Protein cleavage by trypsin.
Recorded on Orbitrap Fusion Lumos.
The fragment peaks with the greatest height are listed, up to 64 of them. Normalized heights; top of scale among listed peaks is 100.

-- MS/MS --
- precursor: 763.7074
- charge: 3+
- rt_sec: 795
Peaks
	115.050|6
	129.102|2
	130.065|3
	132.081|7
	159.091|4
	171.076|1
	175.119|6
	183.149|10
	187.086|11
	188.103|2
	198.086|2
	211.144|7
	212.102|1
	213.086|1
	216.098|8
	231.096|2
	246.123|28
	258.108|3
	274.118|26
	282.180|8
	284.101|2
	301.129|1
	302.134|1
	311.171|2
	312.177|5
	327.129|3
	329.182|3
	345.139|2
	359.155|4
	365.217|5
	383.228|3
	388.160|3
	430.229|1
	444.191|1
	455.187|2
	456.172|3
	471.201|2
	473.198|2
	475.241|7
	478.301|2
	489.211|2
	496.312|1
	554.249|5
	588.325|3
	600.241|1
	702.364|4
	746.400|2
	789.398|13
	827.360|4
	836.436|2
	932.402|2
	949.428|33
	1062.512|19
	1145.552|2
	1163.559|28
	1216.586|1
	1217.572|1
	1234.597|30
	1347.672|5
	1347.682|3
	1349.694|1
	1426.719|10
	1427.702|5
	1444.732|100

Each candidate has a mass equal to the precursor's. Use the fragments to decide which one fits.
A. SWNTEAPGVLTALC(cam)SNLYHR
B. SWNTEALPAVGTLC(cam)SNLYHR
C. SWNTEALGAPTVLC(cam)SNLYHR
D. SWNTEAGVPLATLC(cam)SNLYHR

(D)
Matched b and y ions by option: 14 for A, 13 for B, 12 for C and 16 for D.

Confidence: confident, 99%
Ion assignments: 175.119 y1, 312.177 y2, 475.241 y3, 588.325 y4, 702.364 y5, 789.398 y6, 949.428 y7, 1062.512 y8, 1163.559 y9, 1234.597 y10, 1347.682 y11, 1444.732 y12, 836.436 y15 2+, 274.118 b2, 388.160 b3, 489.211 b4, 932.402 y7-NH3, 1145.552 y9-H2O, 1216.586 y10-H2O, 1217.572 y10-NH3, 1426.719 y12-H2O, 1427.702 y12-NH3, 471.201 b4-H2O, 600.241 b5-H2O, 827.360 b8-H2O, 246.123 a2, 183.149 PL-CO internal, 188.103 NT-CO internal, 198.086 NT-H2O internal, 211.144 PL internal, 213.086 TE-H2O internal, 216.098 NT internal, 231.096 TE internal, 258.108 EAG internal, 282.180 PLA internal, 301.129 WN internal, 302.134 TEA internal, 327.129 NTE-H2O internal, 345.139 NTE internal, 359.155 TEAG internal, 383.228 PLAT internal, 496.312 PLATL internal, 159.091 W immonium